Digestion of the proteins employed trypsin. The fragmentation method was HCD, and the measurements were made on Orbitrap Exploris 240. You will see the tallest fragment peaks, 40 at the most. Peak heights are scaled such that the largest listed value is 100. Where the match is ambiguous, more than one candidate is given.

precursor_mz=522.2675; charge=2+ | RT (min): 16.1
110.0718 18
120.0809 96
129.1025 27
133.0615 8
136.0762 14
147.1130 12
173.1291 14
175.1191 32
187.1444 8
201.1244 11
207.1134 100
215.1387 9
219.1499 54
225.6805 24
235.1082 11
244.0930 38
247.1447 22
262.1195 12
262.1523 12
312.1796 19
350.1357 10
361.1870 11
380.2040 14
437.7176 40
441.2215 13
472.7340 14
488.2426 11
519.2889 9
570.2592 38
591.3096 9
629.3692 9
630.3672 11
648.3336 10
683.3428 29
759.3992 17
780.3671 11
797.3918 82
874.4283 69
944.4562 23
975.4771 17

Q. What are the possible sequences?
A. VFNLEEHR
Confidence: 0.99

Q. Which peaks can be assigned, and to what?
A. 175.1191: y1 +R, 312.1796: y2 +H, 441.2215: y3 +E, 570.2592: y4 +E, 683.3428: y5 +L, 797.3918: y6 +N, 944.4562: y7 +F, 472.7340: y7^2+, 247.1447: b2 +VF, 361.1870: b3 +N, 780.3671: y6-NH3, 219.1499: a2, 262.1195: int FN, 110.0718: Imm-H, 120.0809: Imm-F
Probable second peptide in the scan: SFDQLTPEESKER [z=3] - 235.1082: b2, 350.1357: b3, 519.2889: y4, 648.3336: y5, 874.4283: y7, 975.4771: y8